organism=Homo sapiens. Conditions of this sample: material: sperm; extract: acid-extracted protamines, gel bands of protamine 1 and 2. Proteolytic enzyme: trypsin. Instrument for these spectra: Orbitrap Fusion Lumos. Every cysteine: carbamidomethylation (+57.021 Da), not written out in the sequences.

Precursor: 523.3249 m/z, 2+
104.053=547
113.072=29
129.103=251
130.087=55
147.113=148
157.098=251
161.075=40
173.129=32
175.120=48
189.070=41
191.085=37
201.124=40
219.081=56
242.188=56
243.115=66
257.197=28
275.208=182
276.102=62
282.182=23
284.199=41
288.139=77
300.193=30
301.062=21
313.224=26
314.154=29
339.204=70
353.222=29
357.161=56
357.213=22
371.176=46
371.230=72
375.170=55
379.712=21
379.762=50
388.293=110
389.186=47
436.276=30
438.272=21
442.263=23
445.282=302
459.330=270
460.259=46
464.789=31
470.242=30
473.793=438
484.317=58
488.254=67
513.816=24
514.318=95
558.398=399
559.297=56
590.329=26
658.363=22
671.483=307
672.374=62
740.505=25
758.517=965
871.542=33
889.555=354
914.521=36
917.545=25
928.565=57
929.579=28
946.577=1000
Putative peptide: VGMSLVALKK
ID confidence: 99%
Calculated mass: 1044.6365 Da
Mass error: -1.2 ppm
Backbone bonds with an ion: 9 of 9
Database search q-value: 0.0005
Source protein: Histone H1t (H1-6, P22492)
Taxon: Homo sapiens
Precursor neutral mass: 1044.635 Da
Order not shown by the fragments: none
Peak labels:
imm(M)	104.053
a2	129.103
y1-NH3	130.087
y1	147.113
b2	157.098
int GM-CO	161.075
int SL-CO	173.129
int GM	189.070
int MS-CO	191.085
int SL	201.124
int MS	219.081
int LK	242.188
y2-H2O	257.197
y2	275.208
int GMS	276.102
int SLV-H2O	282.182
int LVA	284.199
b3	288.139
int SLV	300.193
int ALK	313.224
b4-H2O	357.161
int SLVA	371.230
b4	375.170
y7++	379.762
y3	388.293
int GMSL	389.186
y8-H2O++	436.276
y8++	445.282
y4	459.330
a5	460.259
y9-H2O++	464.789
b5-H2O	470.242
y9++	473.793
b5	488.254
precursor-H2O++	514.318
y5	558.398
b7	658.363
y6	671.483
y7-H2O	740.505
y7	758.517
y8-H2O	871.542
y8	889.555
y9-H2O	928.565
y9	946.577